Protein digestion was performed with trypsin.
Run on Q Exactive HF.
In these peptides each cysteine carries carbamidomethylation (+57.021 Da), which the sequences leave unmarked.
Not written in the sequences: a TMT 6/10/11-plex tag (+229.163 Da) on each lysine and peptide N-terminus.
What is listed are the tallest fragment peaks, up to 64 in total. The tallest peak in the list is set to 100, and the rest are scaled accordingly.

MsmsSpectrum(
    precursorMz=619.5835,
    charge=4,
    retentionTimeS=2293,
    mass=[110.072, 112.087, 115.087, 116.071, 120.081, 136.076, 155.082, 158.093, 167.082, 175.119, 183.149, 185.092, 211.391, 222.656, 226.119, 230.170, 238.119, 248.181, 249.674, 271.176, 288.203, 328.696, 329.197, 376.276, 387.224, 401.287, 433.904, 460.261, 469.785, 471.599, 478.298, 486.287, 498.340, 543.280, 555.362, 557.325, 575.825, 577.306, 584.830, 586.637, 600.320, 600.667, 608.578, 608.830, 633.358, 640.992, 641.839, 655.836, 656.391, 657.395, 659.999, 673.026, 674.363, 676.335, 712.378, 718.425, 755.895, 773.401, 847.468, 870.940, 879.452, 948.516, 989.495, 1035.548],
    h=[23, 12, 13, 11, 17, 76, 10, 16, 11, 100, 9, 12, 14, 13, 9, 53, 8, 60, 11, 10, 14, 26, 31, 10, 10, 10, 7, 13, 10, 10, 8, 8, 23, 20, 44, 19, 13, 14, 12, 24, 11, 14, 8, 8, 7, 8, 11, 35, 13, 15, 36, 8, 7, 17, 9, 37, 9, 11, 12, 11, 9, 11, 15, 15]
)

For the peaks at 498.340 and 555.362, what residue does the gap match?
Between the peaks lies a gap of 57.022, matching glycine (G), for which the residue mass is 57.021.

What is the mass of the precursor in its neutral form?
M = (m/z − 1.00728) × 4 = 2474.305 Da.

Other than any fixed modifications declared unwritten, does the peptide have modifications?
No reportable modification.

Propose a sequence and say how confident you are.
TETDRNRPQISTEYGPLLR
How sure: high
Close rivals: none in contention

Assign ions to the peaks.
112.087 imm(R-NH3)
136.076 imm(Y)
155.082 internal GP
158.093 y1-NH3
175.119 y1
226.119 internal PQ
230.170 tag ion
249.674 y4²⁺
271.176 y2-NH3
288.203 y2
401.287 y3
460.261 b2
498.340 y4
543.280 b7-NH3²⁺
555.362 y5
586.637 b13³⁺
600.320 b8²⁺
600.667 y15³⁺
640.992 b14³⁺
655.836 b9-NH3²⁺
659.999 b15³⁺
676.335 b4
712.378 b10-NH3²⁺
718.425 y6
755.895 b11-NH3²⁺
847.468 y7
870.940 b13-NH3²⁺
879.452 b13²⁺
948.516 y8
989.495 b15²⁺
1035.548 y9

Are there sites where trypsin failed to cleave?
No cut occurred after R5, so the count is 1.

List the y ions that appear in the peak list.
y1, y2, y3, y4, y5, y6, y7, y8, y9 and y15.